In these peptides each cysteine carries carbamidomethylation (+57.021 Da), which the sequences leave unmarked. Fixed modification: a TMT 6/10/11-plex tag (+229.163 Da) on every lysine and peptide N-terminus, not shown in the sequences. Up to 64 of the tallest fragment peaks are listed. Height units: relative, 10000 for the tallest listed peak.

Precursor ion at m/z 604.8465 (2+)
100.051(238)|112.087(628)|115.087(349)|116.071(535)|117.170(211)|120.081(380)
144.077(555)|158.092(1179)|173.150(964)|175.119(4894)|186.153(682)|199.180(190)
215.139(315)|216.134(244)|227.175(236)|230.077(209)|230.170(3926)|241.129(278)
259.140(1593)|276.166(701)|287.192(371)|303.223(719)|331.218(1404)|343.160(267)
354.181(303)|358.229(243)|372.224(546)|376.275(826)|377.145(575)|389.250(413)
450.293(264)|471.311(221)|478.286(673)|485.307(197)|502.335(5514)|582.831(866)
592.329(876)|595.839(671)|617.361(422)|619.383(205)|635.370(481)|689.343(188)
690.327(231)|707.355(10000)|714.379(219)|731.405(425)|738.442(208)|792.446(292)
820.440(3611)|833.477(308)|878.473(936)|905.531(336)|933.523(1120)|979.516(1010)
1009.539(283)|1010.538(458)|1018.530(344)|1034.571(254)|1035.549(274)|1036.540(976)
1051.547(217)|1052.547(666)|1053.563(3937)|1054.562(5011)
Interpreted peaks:
y1+	175.119
y2+	276.166
y3+	389.250
y4+	502.335
y5+	617.361
y6+	731.405
y7+	878.473
b1+	331.218
b2+	478.286
b3+	592.329
b4+	707.355
b5+	820.440
b6+	933.523
b7+	1034.571
y1-NH3+	158.092
y2-NH3+	259.140
y3-NH3+	372.224
y4-NH3+	485.307
y6-NH3+	714.379
b4-H2O+	689.343
b4-NH3+	690.327
a1+	303.223
a2+	450.293
a5+	792.446
a6+	905.531
prec-H2O++	595.839
LL-CO internal	199.180
LT internal	215.139
LL internal	227.175
ND internal	230.077
NDL internal	343.160
FND internal	377.145
imm R-NH3	112.087
imm F	120.081
tag ion	230.170
Potential peptides: {"TFNDLLTR": 0.99}
Calculated monoisotopic mass: 1207.6764 Da
Error: +1.7 ppm
Backbone bonds with an ion: 7 of 7
Order not shown by the fragments: none

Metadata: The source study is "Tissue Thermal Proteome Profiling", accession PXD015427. Sample organism: Rattus norvegicus. The sample was digested using trypsin. Spectra were recorded on Q Exactive using HCD fragmentation.